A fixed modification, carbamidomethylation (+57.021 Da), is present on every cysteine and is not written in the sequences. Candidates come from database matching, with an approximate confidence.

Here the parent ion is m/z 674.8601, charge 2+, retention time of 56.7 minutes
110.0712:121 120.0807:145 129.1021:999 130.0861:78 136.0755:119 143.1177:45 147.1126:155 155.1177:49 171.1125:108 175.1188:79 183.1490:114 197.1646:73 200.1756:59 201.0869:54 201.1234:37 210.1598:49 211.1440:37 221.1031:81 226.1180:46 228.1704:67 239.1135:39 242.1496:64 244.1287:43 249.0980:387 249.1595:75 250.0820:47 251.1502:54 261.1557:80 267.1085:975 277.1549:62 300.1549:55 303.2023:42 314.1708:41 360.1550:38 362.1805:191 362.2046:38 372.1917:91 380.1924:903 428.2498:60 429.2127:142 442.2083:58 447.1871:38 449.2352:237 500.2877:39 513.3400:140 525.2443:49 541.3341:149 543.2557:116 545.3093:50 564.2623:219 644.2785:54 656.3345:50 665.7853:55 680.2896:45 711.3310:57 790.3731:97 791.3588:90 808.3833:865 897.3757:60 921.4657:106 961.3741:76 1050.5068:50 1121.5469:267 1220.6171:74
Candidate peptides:
1) KVAEIPFN[Deamidated]STNK, almost certain, 99%
Mods: deamidation on N8
Precursor mass error: +1.6 ppm
Share of listed intensity explained: 48%
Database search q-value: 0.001
Precursor neutral mass: 1347.706 Da
Order taken from the database: none
Annotated peaks: y1 +K (147.11) | y2 +N (261.16) | y3 +T (362.20) | y4 +S (449.24) | y5 +N[Deamidated] (564.26) | y6 +F (711.33) | y7 +P (808.38) | y8 +I (921.47) | y9 +E (1050.51) | y10 +A (1121.55) | y11 +V (1220.62) | b2 +KV (228.17) | b4 +AE (428.25) | b5 +I (541.33) | y1-H2O (129.10) | y1-NH3 (130.09) | y2-NH3 (244.13) | y7-H2O (790.37) | y7-NH3 (791.36) | b2-H2O (210.16) | b2-NH3 (211.14) | a2 (200.18) | a5 (513.34) | internal VAE (300.15) | internal AEI (314.17) | internal PFN[Deamidated] (360.16) | internal PFN[Deamidated]S (447.19) | immonium F (120.08)

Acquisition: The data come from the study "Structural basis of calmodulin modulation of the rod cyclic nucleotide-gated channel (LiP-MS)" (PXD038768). The sample was taken from Bos taurus. Recorded for this sample: material: rod outer segment membranes. For digestion, trypsin was used. MS2 spectra: HCD, acquired on Orbitrap Exploris 480.